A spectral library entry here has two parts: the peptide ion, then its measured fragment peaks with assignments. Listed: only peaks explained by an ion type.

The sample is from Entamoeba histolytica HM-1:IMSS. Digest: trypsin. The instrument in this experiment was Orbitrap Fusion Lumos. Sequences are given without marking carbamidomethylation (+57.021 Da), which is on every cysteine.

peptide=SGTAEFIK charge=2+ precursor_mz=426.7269
mz=102.055 | h=32 | assignment=imm(E)
mz=117.066 | h=53 | assignment=a2
mz=120.081 | h=43 | assignment=imm(F)
mz=129.102 | h=77 | assignment=y1-18
mz=130.086 | h=59 | assignment=y1-17
mz=145.061 | h=58 | assignment=b2
mz=147.113 | h=100 | assignment=y1
mz=228.098 | h=14 | assignment=b3-18
mz=246.109 | h=12 | assignment=b3
mz=260.197 | h=38 | assignment=y2
mz=302.134 | h=16 | assignment=internal-TAE
mz=348.155 | h=29 | assignment=internal-AEF
mz=374.206 | h=82 | assignment=y7-18^2
mz=407.265 | h=32 | assignment=y3
mz=449.204 | h=11 | assignment=internal-TAEF
mz=518.298 | h=12 | assignment=y4-18
mz=536.307 | h=46 | assignment=y4
mz=575.245 | h=20 | assignment=b6-18
mz=607.344 | h=83 | assignment=y5
mz=708.391 | h=40 | assignment=y6
mz=747.403 | h=18 | assignment=y7-18
mz=765.413 | h=33 | assignment=y7
Reliability: 99%

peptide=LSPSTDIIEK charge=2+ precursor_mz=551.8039
mz=129.102 | h=38 | assignment=y1-18
mz=130.086 | h=15 | assignment=y1-17
mz=147.113 | h=28 | assignment=y1
mz=157.097 | h=21 | assignment=internal-SP-28
mz=167.082 | h=5 | assignment=internal-SP-18
mz=173.128 | h=45 | assignment=a2
mz=185.092 | h=21 | assignment=internal-SP
mz=201.124 | h=28 | assignment=b2
mz=215.139 | h=8 | assignment=internal-IE-28
mz=243.134 | h=4 | assignment=internal-IE
mz=258.145 | h=11 | assignment=y2-18
mz=276.155 | h=13 | assignment=y2
mz=389.240 | h=9 | assignment=y3
mz=401.167 | h=19 | assignment=internal-PSTD
mz=417.200 | h=7 | assignment=internal-STDI
mz=442.739 | h=6 | assignment=y8-18^2
mz=451.746 | h=100 | assignment=y8^2
mz=486.257 | h=9 | assignment=b5
mz=502.325 | h=10 | assignment=y4
mz=514.251 | h=19 | assignment=internal-PSTDI
mz=617.349 | h=7 | assignment=y5
mz=627.333 | h=8 | assignment=internal-PSTDII
mz=718.398 | h=30 | assignment=y6
mz=805.430 | h=64 | assignment=y7
mz=902.482 | h=43 | assignment=y8
mz=989.516 | h=9 | assignment=y9
Reliability: 99%

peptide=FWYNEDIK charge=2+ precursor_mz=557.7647
mz=120.081 | h=100 | assignment=imm(F)
mz=129.102 | h=23 | assignment=y1-18
mz=130.086 | h=10 | assignment=y1-17
mz=136.076 | h=22 | assignment=imm(Y)
mz=147.113 | h=22 | assignment=y1
mz=159.092 | h=20 | assignment=imm(W)
mz=260.197 | h=21 | assignment=y2
mz=306.160 | h=38 | assignment=a2
mz=334.155 | h=15 | assignment=b2
mz=359.120 | h=11 | assignment=internal-NED
mz=375.224 | h=7 | assignment=y3
mz=407.156 | h=4 | assignment=internal-YNE
mz=504.267 | h=6 | assignment=y4
mz=522.183 | h=18 | assignment=internal-YNED
mz=618.309 | h=16 | assignment=y5
mz=781.372 | h=63 | assignment=y6
mz=967.450 | h=15 | assignment=y7
Reliability: 99%

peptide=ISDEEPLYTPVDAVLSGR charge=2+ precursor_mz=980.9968
mz=173.128 | h=2 | assignment=a2
mz=175.119 | h=2 | assignment=y1
mz=183.149 | h=11 | assignment=internal-PL-28
mz=201.123 | h=3 | assignment=b2
mz=203.066 | h=6 | assignment=internal-SD
mz=211.144 | h=14 | assignment=internal-PL
mz=217.082 | h=3 | assignment=internal-DE-28
mz=232.140 | h=2 | assignment=y2
mz=241.082 | h=3 | assignment=internal-EE-18
mz=245.077 | h=8 | assignment=internal-DE
mz=259.092 | h=10 | assignment=internal-EE
mz=298.140 | h=4 | assignment=b3-18
mz=314.098 | h=3 | assignment=internal-SDE-18
mz=316.150 | h=6 | assignment=b3
mz=319.172 | h=6 | assignment=y3
mz=332.108 | h=9 | assignment=internal-SDE
mz=356.109 | h=2 | assignment=internal-DEE-18
mz=374.119 | h=10 | assignment=internal-DEE
mz=374.207 | h=10 | assignment=internal-PLY
mz=417.198 | h=4 | assignment=a4
mz=427.183 | h=2 | assignment=b4-18
mz=432.257 | h=6 | assignment=y4
mz=445.193 | h=7 | assignment=b4
mz=461.152 | h=18 | assignment=internal-SDEE
mz=475.255 | h=6 | assignment=internal-PLYT
mz=531.325 | h=2 | assignment=y5
mz=546.241 | h=4 | assignment=a5
mz=556.224 | h=2 | assignment=b5-18
mz=574.235 | h=6 | assignment=b5
mz=602.361 | h=20 | assignment=y6
mz=671.286 | h=4 | assignment=b6
mz=685.376 | h=4 | assignment=y13-18^2
mz=694.381 | h=7 | assignment=y13^2
mz=717.388 | h=5 | assignment=y7
mz=784.370 | h=3 | assignment=b7
mz=816.456 | h=2 | assignment=y8
mz=896.487 | h=1 | assignment=y9-17
mz=913.509 | h=74 | assignment=y9
mz=947.434 | h=3 | assignment=b8
mz=1014.556 | h=50 | assignment=y10
mz=1048.482 | h=2 | assignment=b9
mz=1159.610 | h=2 | assignment=y11-18
mz=1177.620 | h=38 | assignment=y11
mz=1290.704 | h=10 | assignment=y12
mz=1369.745 | h=3 | assignment=y13-18
mz=1387.755 | h=100 | assignment=y13
mz=1498.787 | h=1 | assignment=y14-18
mz=1516.798 | h=7 | assignment=y14
mz=1645.837 | h=1 | assignment=y15
Reliability: 99%

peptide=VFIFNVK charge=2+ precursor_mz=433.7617
mz=120.081 | h=100 | assignment=imm(F)
mz=129.102 | h=15 | assignment=y1-18
mz=130.086 | h=6 | assignment=y1-17
mz=147.113 | h=12 | assignment=y1
mz=186.123 | h=5 | assignment=internal-NV-28
mz=214.119 | h=3 | assignment=internal-NV
mz=219.149 | h=67 | assignment=a2
mz=228.171 | h=2 | assignment=y2-18
mz=233.165 | h=16 | assignment=internal-FI-28
mz=246.182 | h=10 | assignment=y2
mz=247.144 | h=20 | assignment=b2
mz=261.160 | h=14 | assignment=internal-FI
mz=262.119 | h=16 | assignment=internal-FN
mz=343.197 | h=6 | assignment=y3-17
mz=360.224 | h=16 | assignment=b3
mz=361.188 | h=7 | assignment=internal-FNV
mz=375.203 | h=21 | assignment=internal-IFN
mz=474.272 | h=5 | assignment=internal-IFNV
mz=490.268 | h=3 | assignment=y4-17
mz=507.293 | h=40 | assignment=b4
mz=522.272 | h=3 | assignment=internal-FIFN
mz=620.376 | h=59 | assignment=y5
mz=767.444 | h=30 | assignment=y6
Reliability: 99%

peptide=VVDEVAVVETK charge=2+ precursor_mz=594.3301
mz=129.102 | h=9 | assignment=y1-18
mz=130.086 | h=4 | assignment=y1-17
mz=143.118 | h=2 | assignment=internal-VA-28
mz=147.113 | h=8 | assignment=y1
mz=171.113 | h=4 | assignment=internal-VA
mz=171.149 | h=100 | assignment=a2
mz=187.108 | h=1 | assignment=internal-VD-28
mz=199.144 | h=30 | assignment=b2
mz=201.123 | h=3 | assignment=internal-EV-28
mz=215.103 | h=5 | assignment=internal-VD
mz=217.082 | h=4 | assignment=internal-DE-28
mz=229.118 | h=4 | assignment=internal-EV
mz=230.150 | h=3 | assignment=y2-18
mz=245.077 | h=14 | assignment=internal-DE
mz=248.161 | h=16 | assignment=y2
mz=270.180 | h=5 | assignment=internal-VAV
mz=300.155 | h=2 | assignment=internal-EVA
mz=312.154 | h=2 | assignment=internal-VET-18
mz=314.171 | h=12 | assignment=b3
mz=328.187 | h=5 | assignment=internal-VVE
mz=330.166 | h=2 | assignment=internal-VET
mz=344.145 | h=18 | assignment=internal-VDE
mz=359.193 | h=10 | assignment=y3-18
mz=377.203 | h=11 | assignment=y3
mz=399.224 | h=5 | assignment=internal-EVAV
mz=415.183 | h=21 | assignment=internal-DEVA
mz=415.219 | h=4 | assignment=a4
mz=443.214 | h=10 | assignment=b4
mz=476.272 | h=21 | assignment=y4
mz=486.256 | h=3 | assignment=y9-18^2
mz=575.340 | h=13 | assignment=y5
mz=613.319 | h=8 | assignment=b6
mz=646.377 | h=30 | assignment=y6
mz=745.445 | h=16 | assignment=y7
mz=856.477 | h=2 | assignment=y8-18
mz=874.487 | h=12 | assignment=y8
mz=971.502 | h=4 | assignment=y9-18
mz=989.514 | h=61 | assignment=y9
mz=1088.582 | h=9 | assignment=y10
Reliability: 99%